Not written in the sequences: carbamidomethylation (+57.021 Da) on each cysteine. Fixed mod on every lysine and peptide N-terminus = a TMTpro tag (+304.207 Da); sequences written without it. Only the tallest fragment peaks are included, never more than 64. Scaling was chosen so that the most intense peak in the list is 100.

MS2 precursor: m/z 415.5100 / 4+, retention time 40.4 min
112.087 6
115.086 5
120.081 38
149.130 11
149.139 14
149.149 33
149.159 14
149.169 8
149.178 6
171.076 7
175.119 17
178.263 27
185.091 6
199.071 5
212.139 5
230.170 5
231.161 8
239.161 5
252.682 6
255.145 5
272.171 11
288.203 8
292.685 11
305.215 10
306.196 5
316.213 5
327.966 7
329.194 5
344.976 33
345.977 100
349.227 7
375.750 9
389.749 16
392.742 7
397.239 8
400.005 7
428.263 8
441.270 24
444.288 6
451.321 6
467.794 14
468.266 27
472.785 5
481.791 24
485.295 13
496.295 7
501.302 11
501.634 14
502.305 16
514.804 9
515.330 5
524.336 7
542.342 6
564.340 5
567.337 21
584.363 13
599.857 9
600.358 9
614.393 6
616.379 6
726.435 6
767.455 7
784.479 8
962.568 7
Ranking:
#1 RAVFPSIVGRPR [99%]
PTMs: only the fixed ones
Formula: C69[13C]7H128N22[15N]2O17
Error: +2.7 ppm
Backbone bonds with an ion: 11 of 11
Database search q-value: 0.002
Observed mass: 1658.011 Da
Peptide ends: one end was not made by the enzyme
Order not fixed by the main ion series: none
Fragment ions: 112.087 is Imm-R-NH3, 120.081 is Imm-F, 175.119 is y1, 185.091 is internal PS, 231.161 is b1²⁺, 255.145 is y2-NH3, 272.171 is y2, 292.685 is y5²⁺, 305.215 is intact tag, 316.213 is b3²⁺, 349.227 is y6²⁺, 389.749 is b4²⁺, 392.742 is y7²⁺, 441.270 is y8²⁺, 468.266 is y4-NH3, 472.785 is b6-H2O²⁺, 481.791 is b6²⁺, 485.295 is y4, 514.804 is y9²⁺, 515.330 is b2-NH3, 564.340 is y10²⁺, 567.337 is y5-NH3, 584.363 is y5, 599.857 is y11²⁺, 600.358 is y11²⁺ isotope, 614.393 is b3-NH3, 616.379 is b9²⁺, 767.455 is y7-NH3, 784.479 is y7, 962.568 is b6

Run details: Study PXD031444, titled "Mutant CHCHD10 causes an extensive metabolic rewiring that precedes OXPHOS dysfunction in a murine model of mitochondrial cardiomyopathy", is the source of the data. Origin (species): Mus musculus. Cleavage enzyme: trypsin. Instrument: Orbitrap Fusion Lumos (fragmentation by HCD).